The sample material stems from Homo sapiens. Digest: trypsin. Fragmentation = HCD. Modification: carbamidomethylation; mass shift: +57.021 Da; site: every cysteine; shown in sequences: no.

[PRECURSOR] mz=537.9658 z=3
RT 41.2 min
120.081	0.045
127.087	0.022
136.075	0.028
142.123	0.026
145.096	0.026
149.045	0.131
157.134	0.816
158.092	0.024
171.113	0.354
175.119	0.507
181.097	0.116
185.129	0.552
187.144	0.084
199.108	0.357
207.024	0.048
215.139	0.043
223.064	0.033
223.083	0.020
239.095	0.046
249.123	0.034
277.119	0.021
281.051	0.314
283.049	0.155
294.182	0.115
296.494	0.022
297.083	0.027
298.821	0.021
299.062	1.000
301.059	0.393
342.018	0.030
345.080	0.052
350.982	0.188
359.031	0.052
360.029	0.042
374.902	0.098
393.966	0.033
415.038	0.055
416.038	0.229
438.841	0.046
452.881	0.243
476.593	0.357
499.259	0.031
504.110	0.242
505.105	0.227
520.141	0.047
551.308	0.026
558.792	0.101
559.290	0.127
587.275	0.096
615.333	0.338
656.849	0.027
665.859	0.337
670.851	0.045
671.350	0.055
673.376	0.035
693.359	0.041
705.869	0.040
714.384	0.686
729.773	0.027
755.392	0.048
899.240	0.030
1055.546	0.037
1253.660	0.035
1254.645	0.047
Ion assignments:
m/z 157.134: a2
m/z 158.092: y1-NH3
m/z 175.119: y1
m/z 185.129: b2
m/z 476.593: y12^3+
m/z 499.259: y4-H2O
m/z 558.792: y9^2+
m/z 559.290: y9^2+ 13C
m/z 615.333: y10^2+
m/z 656.849: y11-H2O^2+
m/z 665.859: y11^2+
m/z 673.376: y5
m/z 705.869: y12-NH3^2+
m/z 714.384: y12^2+
Putative peptide: LAPTLSQLDRNLDR
Match confidence: 90%
Precursor mass error: +1.0 ppm
Explained intensity: 42%
Cleavages seen: 6 of 13
Taxon: Homo sapiens
Measured neutral mass: 1610.876 Da